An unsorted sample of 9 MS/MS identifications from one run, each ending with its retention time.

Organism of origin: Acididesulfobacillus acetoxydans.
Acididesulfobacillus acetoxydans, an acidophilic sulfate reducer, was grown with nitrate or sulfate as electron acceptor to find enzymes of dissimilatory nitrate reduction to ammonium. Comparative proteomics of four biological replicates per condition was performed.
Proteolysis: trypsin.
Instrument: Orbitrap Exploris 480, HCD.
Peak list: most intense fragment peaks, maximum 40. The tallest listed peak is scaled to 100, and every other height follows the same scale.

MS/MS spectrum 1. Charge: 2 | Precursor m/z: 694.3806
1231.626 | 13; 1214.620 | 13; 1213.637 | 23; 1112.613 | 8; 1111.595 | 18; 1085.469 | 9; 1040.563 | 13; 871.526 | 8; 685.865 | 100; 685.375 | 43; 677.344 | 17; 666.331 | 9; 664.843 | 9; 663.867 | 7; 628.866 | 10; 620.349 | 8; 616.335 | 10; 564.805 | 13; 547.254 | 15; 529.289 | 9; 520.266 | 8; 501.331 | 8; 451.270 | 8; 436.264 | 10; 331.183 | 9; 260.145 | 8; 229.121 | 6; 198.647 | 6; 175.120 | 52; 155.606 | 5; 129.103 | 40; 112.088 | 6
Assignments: imm R-NH3 = 112.09, y(1) = 175.12, b(2) = 260.15, b(3) = 331.18, y(7)++ = 436.26, y(4) = 501.33, b(10)-H2O++ = 520.27, y(9)++ = 529.29, y(10)++ = 564.81, y(11)-NH3++ = 620.35, y(11)++ = 628.87, prec-H2O++ = 685.38, prec-NH3++ = 685.87, y(7) = 871.53, y(9)-NH3 = 1040.56, y(10)-NH3 = 1111.60, b(11) = 1213.64
Peptide matches:
1) MKAGEQIEGLRR	0.99
RT (min): 10.7

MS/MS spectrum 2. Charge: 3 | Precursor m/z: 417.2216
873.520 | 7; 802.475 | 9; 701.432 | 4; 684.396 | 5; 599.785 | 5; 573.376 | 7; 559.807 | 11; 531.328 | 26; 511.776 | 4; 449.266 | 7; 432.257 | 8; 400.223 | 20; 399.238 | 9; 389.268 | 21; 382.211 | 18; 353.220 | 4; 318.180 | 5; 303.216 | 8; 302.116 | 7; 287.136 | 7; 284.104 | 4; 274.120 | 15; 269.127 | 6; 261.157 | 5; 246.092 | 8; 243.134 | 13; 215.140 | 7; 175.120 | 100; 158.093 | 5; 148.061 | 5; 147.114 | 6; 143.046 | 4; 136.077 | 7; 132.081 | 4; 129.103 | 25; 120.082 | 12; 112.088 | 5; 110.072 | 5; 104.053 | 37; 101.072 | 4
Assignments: imm Q = 101.07, imm M = 104.05, y(1)-H2O = 129.10, y(1) = 147.11, b(3) = 246.09, y(11)++ = 559.81, y(5) = 573.38, y(6) = 701.43, y(7) = 802.48, y(8) = 873.52
Peptide matches:
1) MGGMATQNALKK	0.99
RT (min): 8.8

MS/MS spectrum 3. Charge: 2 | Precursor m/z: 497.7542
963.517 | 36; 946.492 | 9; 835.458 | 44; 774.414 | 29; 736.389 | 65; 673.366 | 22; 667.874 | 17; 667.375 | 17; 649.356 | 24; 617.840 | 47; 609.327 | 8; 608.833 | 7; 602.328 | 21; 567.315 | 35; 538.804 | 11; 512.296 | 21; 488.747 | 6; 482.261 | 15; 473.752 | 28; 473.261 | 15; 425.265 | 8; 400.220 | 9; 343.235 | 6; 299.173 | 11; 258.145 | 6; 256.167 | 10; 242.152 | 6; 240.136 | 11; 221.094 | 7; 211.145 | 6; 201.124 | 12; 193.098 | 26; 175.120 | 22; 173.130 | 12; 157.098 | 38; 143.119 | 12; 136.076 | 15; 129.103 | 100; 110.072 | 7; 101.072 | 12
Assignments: imm Y = 136.08, y(1) = 175.12, a(2) = 193.10, b(2) = 221.09, prec-H2O++ = 488.75, y(5) = 602.33, y(6) = 673.37, y(7) = 774.41
Peptide matches:
1) GYTAENIAR	0.99
Apparently also in the isolation window: GVVTGIQVSHSHIR, charge 3, m/z 497.28; its peaks: b(2) = 157.10, b(3) = 256.17, y(3) = 425.27, y(4) = 512.30, y(5) = 649.36, y(6) = 736.39, y(7) = 835.46, y(8) = 963.52
RT (min): 11.7

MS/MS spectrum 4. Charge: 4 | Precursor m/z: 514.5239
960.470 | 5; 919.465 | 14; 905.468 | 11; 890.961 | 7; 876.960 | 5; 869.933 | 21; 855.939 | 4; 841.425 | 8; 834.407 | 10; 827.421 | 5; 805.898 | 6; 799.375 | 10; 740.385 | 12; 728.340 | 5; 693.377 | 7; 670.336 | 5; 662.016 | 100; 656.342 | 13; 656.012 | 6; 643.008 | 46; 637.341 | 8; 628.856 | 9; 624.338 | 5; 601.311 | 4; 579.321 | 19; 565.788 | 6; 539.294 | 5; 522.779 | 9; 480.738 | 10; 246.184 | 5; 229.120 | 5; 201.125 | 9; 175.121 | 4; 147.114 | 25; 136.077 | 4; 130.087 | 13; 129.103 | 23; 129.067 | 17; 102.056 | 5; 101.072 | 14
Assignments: a(2) = 101.07, imm E = 102.06, b(2) = 129.07, y(1)-H2O = 129.10, y(1)-NH3 = 130.09, y(1) = 147.11, internal EV-CO = 201.13, internal EV = 229.12, y(2) = 246.18, y(9)++ = 522.78, y(10)++ = 579.32, y(11)++ = 628.86, y(17)+++ = 643.01, y(18)+++ = 662.02, b(7) = 670.34, y(12)++ = 693.38, b(8) = 799.38, b(16)++ = 869.93
Peptide matches:
1) AGGERAQEVLNQAREEAVK	0.99
RT (min): 19.1

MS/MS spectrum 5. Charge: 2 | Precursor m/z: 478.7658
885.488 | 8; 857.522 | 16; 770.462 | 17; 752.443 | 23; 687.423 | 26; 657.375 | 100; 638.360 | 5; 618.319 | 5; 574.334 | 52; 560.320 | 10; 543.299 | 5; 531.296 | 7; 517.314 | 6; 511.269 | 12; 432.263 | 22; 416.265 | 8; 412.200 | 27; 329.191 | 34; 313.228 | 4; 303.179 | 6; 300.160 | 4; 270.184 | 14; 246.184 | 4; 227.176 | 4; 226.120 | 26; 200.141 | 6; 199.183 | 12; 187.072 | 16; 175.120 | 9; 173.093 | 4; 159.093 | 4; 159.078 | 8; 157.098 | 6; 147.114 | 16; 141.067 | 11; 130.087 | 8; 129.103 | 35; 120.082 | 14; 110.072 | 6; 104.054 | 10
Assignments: y(1)-H2O = 129.10, y(1)-NH3 = 130.09, y(1) = 147.11, a(2) = 159.08, imm W = 159.09, b(2) = 187.07, internal PQ = 226.12, y(2) = 246.18, b(3) = 300.16, y(5)++ = 329.19, internal PQW = 412.20, y(3) = 432.26, internal PQWV = 511.27, y(4)-NH3 = 543.30, y(4) = 560.32, y(5) = 657.38, y(6) = 770.46, y(7) = 885.49
Peptide matches:
1) ADLPQWVK	0.99
Apparently also in the isolation window: VGLIGTLGAR, charge 2, m/z 478.80; its peaks: b(2) = 157.10, y(1) = 175.12, b(3) = 270.18, y(3) = 303.18, y(4) = 416.27, y(5) = 517.31, y(6) = 574.33, y(7) = 687.42, y(9) = 857.52
RT (min): 24.7

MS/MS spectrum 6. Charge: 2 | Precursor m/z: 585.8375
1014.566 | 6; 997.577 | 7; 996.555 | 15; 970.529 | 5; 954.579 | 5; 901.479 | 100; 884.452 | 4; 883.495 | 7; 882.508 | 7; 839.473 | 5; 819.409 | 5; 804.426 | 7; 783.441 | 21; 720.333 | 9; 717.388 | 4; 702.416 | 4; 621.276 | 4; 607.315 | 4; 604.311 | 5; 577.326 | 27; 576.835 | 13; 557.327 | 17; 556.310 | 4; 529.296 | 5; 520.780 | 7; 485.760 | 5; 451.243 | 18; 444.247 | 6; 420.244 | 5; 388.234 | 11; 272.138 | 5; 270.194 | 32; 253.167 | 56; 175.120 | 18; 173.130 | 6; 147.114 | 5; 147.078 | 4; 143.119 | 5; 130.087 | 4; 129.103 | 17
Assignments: y(1) = 175.12, b(2)-NH3 = 253.17, b(2) = 270.19, y(2)-NH3 = 272.14, y(3) = 388.23, y(8)++ = 451.24, y(9)-NH3++ = 520.78, y(9)++ = 529.30, prec-H2O++ = 576.84, prec-NH3++ = 577.33, y(5) = 604.31, y(6) = 717.39, b(7) = 783.44, y(7) = 804.43, b(8) = 882.51, y(8)-NH3 = 884.45, y(8) = 901.48, b(9) = 996.56
Peptide matches:
1) LRPSLSEVNR	0.99
Apparently also in the isolation window: AYRDDVVTTKYPEAK, charge 3, m/z 585.97; its peaks: y(1) = 147.11, y(4) = 444.25, y(5) = 607.32, b(6) = 720.33, b(7) = 819.41
RT (min): 11.6

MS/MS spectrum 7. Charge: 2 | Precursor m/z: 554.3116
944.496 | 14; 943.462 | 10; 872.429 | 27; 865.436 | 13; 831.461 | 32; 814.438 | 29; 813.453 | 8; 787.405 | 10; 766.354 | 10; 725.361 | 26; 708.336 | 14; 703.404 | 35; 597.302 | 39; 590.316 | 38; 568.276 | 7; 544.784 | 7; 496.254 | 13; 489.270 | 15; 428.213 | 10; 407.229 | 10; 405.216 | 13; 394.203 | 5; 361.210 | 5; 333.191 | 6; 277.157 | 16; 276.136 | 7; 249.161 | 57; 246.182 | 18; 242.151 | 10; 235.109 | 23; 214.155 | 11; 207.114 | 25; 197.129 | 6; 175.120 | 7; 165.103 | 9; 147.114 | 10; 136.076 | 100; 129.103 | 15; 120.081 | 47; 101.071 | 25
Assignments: imm Q = 101.07, y(1)-H2O = 129.10, imm Y = 136.08, y(1) = 147.11, internal LQ-CO = 214.16, internal LQ = 242.15, y(2) = 246.18, a(2) = 249.16, b(2) = 277.16, y(3) = 361.21, b(3) = 405.22, y(8)-H2O++ = 407.23, y(5) = 489.27, y(6) = 590.32, y(7) = 703.40, y(8)-H2O = 813.45, y(8)-NH3 = 814.44, y(8) = 831.46
Peptide matches:
1) YLQLTGADVK	0.99
Apparently also in the isolation window: YAFQTYTGR, charge 2, m/z 553.77; its peaks: y(1) = 175.12, b(2) = 235.11, y(3) = 333.19, y(4) = 496.25, y(5) = 597.30, y(6) = 725.36, y(7) = 872.43
RT (min): 20.1

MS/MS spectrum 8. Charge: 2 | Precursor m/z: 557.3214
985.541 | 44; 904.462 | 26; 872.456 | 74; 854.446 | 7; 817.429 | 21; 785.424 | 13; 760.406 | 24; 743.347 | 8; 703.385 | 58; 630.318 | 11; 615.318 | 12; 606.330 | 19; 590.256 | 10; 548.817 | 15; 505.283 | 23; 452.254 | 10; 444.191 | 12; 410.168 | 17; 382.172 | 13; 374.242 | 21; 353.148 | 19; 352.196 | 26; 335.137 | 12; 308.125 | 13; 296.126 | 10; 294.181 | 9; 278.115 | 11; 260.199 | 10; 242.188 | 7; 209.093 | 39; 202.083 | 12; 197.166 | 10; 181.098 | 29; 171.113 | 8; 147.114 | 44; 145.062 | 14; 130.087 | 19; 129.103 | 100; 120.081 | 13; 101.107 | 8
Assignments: a(1) = 101.11, imm F = 120.08, y(1)-H2O = 129.10, y(1)-NH3 = 130.09, y(1) = 147.11, b(2) = 242.19, y(2) = 294.18, y(4) = 452.25, y(5) = 615.32, y(7) = 785.42, y(8)-H2O = 854.45, y(8) = 872.46, y(9) = 985.54
Peptide matches:
1) KLSGLYGTFK	0.99
RT (min): 19.4

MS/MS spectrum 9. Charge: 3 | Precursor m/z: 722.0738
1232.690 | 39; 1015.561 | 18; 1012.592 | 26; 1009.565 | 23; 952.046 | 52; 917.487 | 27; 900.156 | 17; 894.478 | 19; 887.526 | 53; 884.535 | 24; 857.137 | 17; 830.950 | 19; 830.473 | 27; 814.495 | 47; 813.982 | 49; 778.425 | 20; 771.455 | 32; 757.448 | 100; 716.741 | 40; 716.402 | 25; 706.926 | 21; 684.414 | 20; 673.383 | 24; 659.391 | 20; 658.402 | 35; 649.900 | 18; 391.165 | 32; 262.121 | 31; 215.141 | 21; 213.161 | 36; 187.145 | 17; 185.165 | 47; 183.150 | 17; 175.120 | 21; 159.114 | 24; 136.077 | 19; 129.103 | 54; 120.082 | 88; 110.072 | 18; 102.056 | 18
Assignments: imm E = 102.06, imm F = 120.08, y(1) = 175.12, internal LV-CO = 185.17, internal IT-CO = 187.15, internal LV = 213.16, internal IT = 215.14, b(2) = 262.12, b(3) = 391.17, y(12)++ = 649.90, y(13)++ = 706.93, prec-NH3+++ = 716.40, prec-NH3+++ isotope = 716.74, y(14)++ = 757.45, y(15)++ = 813.98, y(7) = 814.50, y(16)++ = 887.53, b(17)++ = 917.49, y(17)++ = 952.05
Peptide matches:
1) FNEFITNKLVSGALDALRR	0.99
RT (min): 39.2